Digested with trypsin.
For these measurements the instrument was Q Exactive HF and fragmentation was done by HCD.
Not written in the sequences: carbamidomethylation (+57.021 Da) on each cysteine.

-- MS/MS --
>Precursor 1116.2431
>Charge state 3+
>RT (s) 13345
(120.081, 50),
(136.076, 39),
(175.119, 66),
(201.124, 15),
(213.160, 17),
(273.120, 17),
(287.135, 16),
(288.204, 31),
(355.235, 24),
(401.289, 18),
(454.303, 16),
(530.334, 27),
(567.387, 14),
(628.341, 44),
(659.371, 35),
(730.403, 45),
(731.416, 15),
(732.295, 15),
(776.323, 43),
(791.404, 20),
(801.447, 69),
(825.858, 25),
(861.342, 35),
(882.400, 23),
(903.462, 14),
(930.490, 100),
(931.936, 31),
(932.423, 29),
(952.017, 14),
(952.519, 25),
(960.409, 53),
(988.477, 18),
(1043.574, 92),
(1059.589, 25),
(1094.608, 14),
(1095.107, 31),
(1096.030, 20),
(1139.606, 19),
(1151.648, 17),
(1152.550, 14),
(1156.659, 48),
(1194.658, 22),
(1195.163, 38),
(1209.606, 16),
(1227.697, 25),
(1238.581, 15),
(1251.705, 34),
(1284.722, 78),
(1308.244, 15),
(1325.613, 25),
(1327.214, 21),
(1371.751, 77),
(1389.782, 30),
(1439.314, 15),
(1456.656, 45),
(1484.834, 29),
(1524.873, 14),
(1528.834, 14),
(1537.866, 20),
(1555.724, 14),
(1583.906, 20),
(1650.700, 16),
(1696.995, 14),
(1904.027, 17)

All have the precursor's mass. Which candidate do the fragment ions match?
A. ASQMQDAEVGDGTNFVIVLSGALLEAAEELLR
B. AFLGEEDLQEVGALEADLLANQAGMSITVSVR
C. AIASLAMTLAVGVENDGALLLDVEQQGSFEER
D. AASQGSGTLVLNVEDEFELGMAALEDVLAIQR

A, that is, ASQMQDAEVGDGTNFVIVLSGALLEAAEELLR. b and y ion matches: 20 for A, 1 for B, 1 for C and 1 for D.

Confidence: 99%
Annotated peaks:
  120.081 imm. F
  175.119 y1
  201.124 int(LS)
  213.160 int(VI)
  273.120 int(GTN)
  287.135 b3
  288.204 y2
  355.235 int(GALL)
  401.289 y3
  530.334 y4
  659.371 y5
  732.295 b7
  801.447 y7
  861.342 b8
  930.490 y8
  960.409 b9
  1043.574 y9
  1156.659 y10
  1227.697 y11
  1284.722 y12
  1371.751 y13
  1484.834 y14
  1583.906 y15
  1650.700 b16
  1696.995 y16